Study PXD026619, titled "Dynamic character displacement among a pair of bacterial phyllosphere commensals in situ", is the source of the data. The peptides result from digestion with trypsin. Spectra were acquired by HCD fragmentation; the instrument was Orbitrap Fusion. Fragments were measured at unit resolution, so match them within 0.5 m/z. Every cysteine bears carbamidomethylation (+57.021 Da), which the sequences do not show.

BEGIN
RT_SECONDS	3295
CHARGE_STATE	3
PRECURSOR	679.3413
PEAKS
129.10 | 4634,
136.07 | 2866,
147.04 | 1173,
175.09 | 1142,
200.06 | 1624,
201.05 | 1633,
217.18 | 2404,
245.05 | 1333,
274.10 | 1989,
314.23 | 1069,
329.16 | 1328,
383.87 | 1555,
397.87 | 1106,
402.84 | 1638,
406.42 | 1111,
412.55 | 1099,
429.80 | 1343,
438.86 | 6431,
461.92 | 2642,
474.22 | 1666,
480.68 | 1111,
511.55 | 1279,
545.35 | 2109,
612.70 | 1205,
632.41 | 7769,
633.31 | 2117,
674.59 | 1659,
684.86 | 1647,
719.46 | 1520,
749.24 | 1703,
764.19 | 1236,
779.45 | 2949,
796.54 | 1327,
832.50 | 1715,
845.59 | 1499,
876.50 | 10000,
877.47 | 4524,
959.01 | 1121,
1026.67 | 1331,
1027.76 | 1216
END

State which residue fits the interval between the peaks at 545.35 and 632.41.
gap=87.06; residue=serine (S); residue mass=87.03

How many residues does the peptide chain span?
Residues: 18.

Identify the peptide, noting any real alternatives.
{"LKETCSIQAEPFSAAEVR": "secure"}

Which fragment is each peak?
y1+ at 175.09; y2+ at 274.10; y8++ at 438.86; y4+ at 474.22; y5+ at 545.35; y6+ at 632.41; y6+ iso1 at 633.31; b6+ at 719.46; y7+ at 779.45; b7+ at 832.50; y8+ at 876.50; y8+ iso1 at 877.47

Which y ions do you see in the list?
y1, y2, y4, y5, y6, y7 and y8.

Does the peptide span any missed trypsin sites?
missed=1; after K2.